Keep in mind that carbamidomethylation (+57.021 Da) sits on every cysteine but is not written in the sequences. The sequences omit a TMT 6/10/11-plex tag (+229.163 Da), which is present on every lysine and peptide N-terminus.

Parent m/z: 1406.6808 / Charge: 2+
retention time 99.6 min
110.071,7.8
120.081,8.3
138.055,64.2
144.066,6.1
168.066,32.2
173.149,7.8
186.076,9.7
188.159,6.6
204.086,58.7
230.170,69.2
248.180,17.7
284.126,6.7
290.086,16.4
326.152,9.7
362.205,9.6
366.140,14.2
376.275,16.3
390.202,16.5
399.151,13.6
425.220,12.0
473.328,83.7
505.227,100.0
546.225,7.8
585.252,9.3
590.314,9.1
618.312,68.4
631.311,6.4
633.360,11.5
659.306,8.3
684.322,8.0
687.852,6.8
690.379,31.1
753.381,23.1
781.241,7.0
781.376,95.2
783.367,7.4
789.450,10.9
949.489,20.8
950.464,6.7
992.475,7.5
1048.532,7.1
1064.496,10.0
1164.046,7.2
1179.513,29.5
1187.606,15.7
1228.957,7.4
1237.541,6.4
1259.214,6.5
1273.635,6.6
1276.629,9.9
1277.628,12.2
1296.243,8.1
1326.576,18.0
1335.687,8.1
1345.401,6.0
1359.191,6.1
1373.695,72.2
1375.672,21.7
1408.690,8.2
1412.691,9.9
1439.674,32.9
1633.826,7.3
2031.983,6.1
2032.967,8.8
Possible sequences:
1. CDLYPGEDFLPPMVCVGCPK	99%
Modifications: only the fixed ones | Monoisotopic mass: 2811.3510 Da | Bond coverage: 16 of 19 | Protein match: Kininogen-2 (KNG2, P01045) | Protein's organism: Bos taurus | Order not shown by the fragments: P5-E7, P12-M13
Peaks accounted for: immonium F (120.081), whole tag (230.170), internal PGE (284.126), internal PPM (326.152), a1 (362.205), y1 (376.275), b1 (390.202), internal PGED (399.151), internal PPMV (425.220), y2 (473.328), b2 (505.227), internal PPMVC (585.252), a3 (590.314), b3 (618.312), y3 (633.360), internal PGEDFL (659.306), internal PPMVCV (684.322), y4 (690.379), a4 (753.381), b4 (781.376), y5 (789.450), y6 (949.489), y7 (1048.532), b7 (1064.496), b8 (1179.513), y9 (1276.629), y9 isotope (1277.628), b9 (1326.576), y10 (1373.695), b10 (1439.674), y12 (1633.826), y16 (2031.983)

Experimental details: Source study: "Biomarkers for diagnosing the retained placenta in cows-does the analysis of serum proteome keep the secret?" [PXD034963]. Sample species: Bos taurus. Recorded for this sample: material: serum; time: 12-24 h after calving; mixed groups: retained placenta and physiologic puerperium samples plus pooled internal standard. Digestion was done with trypsin. Spectra from Q Exactive.